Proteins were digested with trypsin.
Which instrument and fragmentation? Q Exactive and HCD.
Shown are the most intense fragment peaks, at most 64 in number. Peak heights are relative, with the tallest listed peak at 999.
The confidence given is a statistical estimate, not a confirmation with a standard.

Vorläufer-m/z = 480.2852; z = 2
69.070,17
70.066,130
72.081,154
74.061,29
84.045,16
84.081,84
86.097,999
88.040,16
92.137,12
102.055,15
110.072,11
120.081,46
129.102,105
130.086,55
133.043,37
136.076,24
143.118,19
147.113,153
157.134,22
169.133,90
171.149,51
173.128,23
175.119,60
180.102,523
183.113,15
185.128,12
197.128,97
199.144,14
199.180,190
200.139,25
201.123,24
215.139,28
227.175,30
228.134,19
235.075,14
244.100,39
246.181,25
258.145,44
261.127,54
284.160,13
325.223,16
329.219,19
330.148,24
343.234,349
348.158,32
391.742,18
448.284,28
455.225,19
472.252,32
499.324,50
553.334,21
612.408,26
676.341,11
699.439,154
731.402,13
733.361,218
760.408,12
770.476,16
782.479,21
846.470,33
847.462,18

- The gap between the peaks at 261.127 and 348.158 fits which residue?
  Gap of 87.031 observed, consistent with residue mass 87.032 for serine (S).

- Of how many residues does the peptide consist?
  9 residues.

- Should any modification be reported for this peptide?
  Yes, record oxidation on M2.

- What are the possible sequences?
  1. LM(+15.99)SLGVPVK - near certain, 99%

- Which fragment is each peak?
  70.07 imm(P); 72.08 imm(V); 84.08 imm(K-NH3); 86.10 imm(L/I); 129.10 y1-H2O; 130.09 y1-NH3; 147.11 y1; 173.13 int. SL-CO; 183.11 int. SL-H2O; 197.13 b2-CH4SO; 201.12 int. SL; 235.08 int. M(+15.99)S; 246.18 y2; 258.15 int. SLG; 261.13 b2; 284.16 b3-CH4SO; 325.22 y3-H2O; 330.15 b3-H2O; 343.23 y3; 348.16 b3; 448.28 parent-CH4SO++; 499.32 y5; 553.33 b6-CH4SO; 612.41 y6; 699.44 y7; 782.48 y8-CH4SO; 846.47 y8

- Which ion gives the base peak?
  Ion: imm(L/I). m/z: 86.097. Corresponds to the immonium ion of leucine or isoleucine.

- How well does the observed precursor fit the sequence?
  The deviation from the calculated m/z of 480.2833 is +3.9 ppm.

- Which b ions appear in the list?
  b2 and b3.

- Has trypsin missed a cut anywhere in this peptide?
  Missed cleavages: none.